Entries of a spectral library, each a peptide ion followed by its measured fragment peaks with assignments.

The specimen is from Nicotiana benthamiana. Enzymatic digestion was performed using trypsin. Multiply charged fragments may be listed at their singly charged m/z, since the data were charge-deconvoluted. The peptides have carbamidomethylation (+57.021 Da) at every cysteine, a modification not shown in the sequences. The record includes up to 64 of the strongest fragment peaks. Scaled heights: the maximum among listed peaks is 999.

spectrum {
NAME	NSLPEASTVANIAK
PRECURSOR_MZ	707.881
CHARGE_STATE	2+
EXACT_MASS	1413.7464
    101.071 26
    110.071 47
    120.081 107
    128.107 117
    129.102 101 y1-H2O+
    130.086 25 y1-NH3+
    136.076 83
    147.113 78 y1+
    155.118 29
    159.091 41
    159.113 38
    173.128 39
    174.087 31 a2+
    175.119 110
    184.071 36 b2-H2O+
    185.128 25
    187.108 93
    199.108 25
    201.123 31 y2-NH3+
    202.082 127 b2+
    205.097 37
    211.144 30
    218.150 27 y2+
    226.118 91
    227.103 50
    233.164 37
    244.166 27
    258.145 213
    266.149 49
    284.160 32
    297.155 104 b3-H2O+
    298.140 99 b3-NH3+
    315.166 168 b3+
    325.187 26
    371.226 30
    375.200 25
    388.230 85
    399.188 26
    516.313 38 y5+
    522.273 31
    528.231 49
    577.257 54
    627.300 28
    675.379 24
    676.325 96
    690.333 43
    789.409 138
    803.464 70 y8+
    862.429 38
    874.500 99 y9+
    883.449 41
    888.480 55
    890.423 25
    901.515 47
    1003.543 44 y10+
    1017.521 66
    1043.536 95
    1044.524 251
    1089.598 63
    1100.593 999 y11+
    1132.546 204
    1188.663 63
    1213.679 45 y12+
    1243.580 25
}
Est. probability: 99%